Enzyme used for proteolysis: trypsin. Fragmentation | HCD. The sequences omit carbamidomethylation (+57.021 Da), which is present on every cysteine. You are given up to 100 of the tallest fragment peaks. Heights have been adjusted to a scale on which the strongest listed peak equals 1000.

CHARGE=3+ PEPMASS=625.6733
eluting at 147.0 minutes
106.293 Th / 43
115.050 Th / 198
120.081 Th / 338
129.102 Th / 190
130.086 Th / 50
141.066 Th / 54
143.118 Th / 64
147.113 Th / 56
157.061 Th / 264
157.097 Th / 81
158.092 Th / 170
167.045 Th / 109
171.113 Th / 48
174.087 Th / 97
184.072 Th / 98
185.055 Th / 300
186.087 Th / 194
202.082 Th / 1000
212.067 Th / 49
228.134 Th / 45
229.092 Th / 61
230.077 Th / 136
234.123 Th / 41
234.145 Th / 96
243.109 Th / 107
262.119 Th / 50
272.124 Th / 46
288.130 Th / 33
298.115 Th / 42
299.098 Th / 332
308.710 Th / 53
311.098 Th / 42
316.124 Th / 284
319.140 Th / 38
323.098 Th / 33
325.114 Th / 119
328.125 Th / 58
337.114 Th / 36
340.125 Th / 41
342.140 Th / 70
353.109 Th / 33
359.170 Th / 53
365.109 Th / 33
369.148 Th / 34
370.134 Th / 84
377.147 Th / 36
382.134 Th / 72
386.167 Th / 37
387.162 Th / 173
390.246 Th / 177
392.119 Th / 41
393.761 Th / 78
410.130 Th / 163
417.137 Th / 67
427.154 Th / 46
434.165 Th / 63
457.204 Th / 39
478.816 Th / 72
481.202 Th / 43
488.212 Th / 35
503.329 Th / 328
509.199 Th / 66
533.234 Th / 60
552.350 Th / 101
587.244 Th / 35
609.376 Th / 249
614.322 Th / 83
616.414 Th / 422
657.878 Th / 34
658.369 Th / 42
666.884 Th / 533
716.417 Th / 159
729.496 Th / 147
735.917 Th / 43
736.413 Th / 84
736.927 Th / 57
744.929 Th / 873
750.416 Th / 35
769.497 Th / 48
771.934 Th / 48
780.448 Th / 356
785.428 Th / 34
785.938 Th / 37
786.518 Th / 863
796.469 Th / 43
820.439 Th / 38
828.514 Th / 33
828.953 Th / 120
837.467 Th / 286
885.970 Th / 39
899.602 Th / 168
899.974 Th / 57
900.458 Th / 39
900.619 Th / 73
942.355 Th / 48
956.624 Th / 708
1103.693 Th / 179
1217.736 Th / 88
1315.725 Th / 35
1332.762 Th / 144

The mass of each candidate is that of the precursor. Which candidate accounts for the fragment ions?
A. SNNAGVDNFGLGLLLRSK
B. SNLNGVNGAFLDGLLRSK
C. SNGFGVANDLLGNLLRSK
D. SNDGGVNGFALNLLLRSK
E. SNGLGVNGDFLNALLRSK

Chosen: A (SNNAGVDNFGLGLLLRSK). b and y ions matched: 25 for A, 8 for B, 8 for C, 11 for D and 8 for E.

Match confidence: 99%
Peak labels: b2 at 202.082; y14^2+ at 744.929; y7 at 786.518; y9 at 956.624; y12^2+ at 666.884; y5 at 616.414; y15^2+ at 780.448; immonium F at 120.081; b3-NH3 at 299.098; y4 at 503.329; b2-NH3 at 185.055; y16^2+ at 837.467; b3 at 316.124; y11^2+ at 609.376; internal-NA at 186.087; y1-H2O at 129.102; y10 at 1103.693; y3 at 390.246; b4 at 387.162; internal-NA-CO at 158.092; y8 at 899.602; y13^2+ at 716.417; y6 at 729.496; y12 at 1332.762; internal-DN at 230.077; y16-NH3^2+ at 828.953; internal-NAG at 243.109; y10^2+ at 552.350; b2-H2O at 184.072; a2 at 174.087; y2 at 234.145; y11 at 1217.736; y14-NH3^2+ at 736.413; b4-NH3 at 370.134; internal-GV at 157.097; y7^2+ at 393.761; y9^2+ at 478.816; internal-GL-CO at 143.118; internal-DNFG at 434.165; internal-NN at 229.092; y1 at 147.113; y5^2+ at 308.710; y1-NH3 at 130.086; internal-NF at 262.119; internal-GL at 171.113; y7-NH3 at 769.497; y15-NH3^2+ at 771.934; internal-GVD at 272.124; b5-NH3 at 427.154; internal-AGV at 228.134; y14-H2O^2+ at 735.917; y12-NH3^2+ at 658.369; b3-H2O at 298.115; internal-NF-CO at 234.123; y17-NH3^2+ at 885.970; internal-NFG at 319.140; internal-GVDN at 386.167; internal-DNF at 377.147; y12-NH3 at 1315.725; b4-H2O at 369.148; y12-H2O^2+ at 657.878; a3 at 288.130